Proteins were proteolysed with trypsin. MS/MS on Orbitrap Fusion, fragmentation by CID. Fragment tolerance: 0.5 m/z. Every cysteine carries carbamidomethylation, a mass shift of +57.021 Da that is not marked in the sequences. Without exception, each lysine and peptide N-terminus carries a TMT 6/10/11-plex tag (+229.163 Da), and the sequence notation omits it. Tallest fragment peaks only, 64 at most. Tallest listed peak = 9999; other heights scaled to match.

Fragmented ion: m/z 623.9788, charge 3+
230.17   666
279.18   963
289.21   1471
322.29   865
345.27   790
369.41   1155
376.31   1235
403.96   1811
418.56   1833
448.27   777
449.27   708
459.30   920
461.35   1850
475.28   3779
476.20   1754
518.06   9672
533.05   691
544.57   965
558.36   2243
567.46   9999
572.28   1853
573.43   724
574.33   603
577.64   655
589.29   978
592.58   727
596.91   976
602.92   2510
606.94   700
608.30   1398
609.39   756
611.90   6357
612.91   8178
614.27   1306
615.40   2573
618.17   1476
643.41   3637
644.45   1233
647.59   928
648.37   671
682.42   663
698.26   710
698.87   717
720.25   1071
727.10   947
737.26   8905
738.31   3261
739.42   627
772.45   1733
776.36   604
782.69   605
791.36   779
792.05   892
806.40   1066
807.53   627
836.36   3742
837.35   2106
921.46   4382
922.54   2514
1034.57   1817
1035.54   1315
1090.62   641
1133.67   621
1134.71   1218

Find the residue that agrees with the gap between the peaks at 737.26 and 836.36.
Delta = 99.10; match: valine (V) (residue mass 99.07).

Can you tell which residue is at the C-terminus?
That is arginine (R).

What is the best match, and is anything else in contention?
TQIAYDLVDM(+15.99)GENR (0.99)

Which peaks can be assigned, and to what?
230.17 is b2++ | 289.21 is y2+ | 369.41 is y6++ | 418.56 is y7++ | 459.30 is b2+ | 475.28 is y4+ | 518.06 is b7++ | 558.36 is b8-H2O++ | 567.46 is b8++ | 572.28 is b3+ | 573.43 is b3+ isotope | 614.27 is y10++ | 615.40 is a4+ | 618.17 is precursor-H2O+++ | 643.41 is b4+ | 644.45 is b4+ isotope | 720.25 is y6-NH3+ | 727.10 is b11++ | 737.26 is y6+ | 738.31 is y6+ isotope | 791.36 is b12++ | 806.40 is b5+ | 807.53 is b5+ isotope | 836.36 is y7+ | 837.35 is y7+ isotope | 921.46 is b6+ | 922.54 is b6+ isotope | 1034.57 is b7+ | 1035.54 is b7+ isotope | 1133.67 is b8+

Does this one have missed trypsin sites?
None were missed.

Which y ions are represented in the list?
y2, y4, y6, y7 and y10.

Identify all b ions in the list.
b2, b3, b4, b5, b6, b7, b8, b11 and b12.